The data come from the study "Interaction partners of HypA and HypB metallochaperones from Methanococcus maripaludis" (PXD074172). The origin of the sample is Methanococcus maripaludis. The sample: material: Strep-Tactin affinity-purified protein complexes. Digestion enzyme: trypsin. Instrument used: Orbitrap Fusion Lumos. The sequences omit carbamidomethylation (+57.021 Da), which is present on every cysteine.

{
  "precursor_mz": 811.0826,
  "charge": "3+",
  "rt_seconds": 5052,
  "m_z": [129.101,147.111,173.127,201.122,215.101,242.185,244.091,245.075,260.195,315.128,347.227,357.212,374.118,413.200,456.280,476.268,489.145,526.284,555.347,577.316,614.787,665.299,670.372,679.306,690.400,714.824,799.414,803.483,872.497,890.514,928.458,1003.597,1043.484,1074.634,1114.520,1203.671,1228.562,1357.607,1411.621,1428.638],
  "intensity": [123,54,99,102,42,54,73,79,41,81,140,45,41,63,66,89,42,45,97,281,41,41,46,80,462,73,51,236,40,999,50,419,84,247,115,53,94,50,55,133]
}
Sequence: LKDVVDEEDANEAISIITESLK
How sure: confident, 99%
Calculated monoisotopic mass: 2430.2377 Da
Fragment ions: y8 (890.51), y6 (690.40), y9 (1003.60), y5 (577.32), y10 (1074.63), y7 (803.48), y3 (347.23), b13 (1428.64), y1-H2O (129.10), b10 (1114.52), IS internal (201.12), IS-CO internal (173.13), b5 (555.35), b11 (1228.56), y4 (476.27), b9 (1043.48), ANE internal (315.13), b12++ (679.31), DE internal (245.08), b13++ (714.82), NE internal (244.09), b4 (456.28), b13-NH3 (1411.62), y1 (147.11), b2 (242.19), y11 (1203.67), b7 (799.41), b8 (928.46), b12 (1357.61), b6 (670.37), b3 (357.21), DV internal (215.10), DEED internal (489.15), b11++ (614.79), DEE internal (374.12), y2 (260.20), y8-H2O (872.50)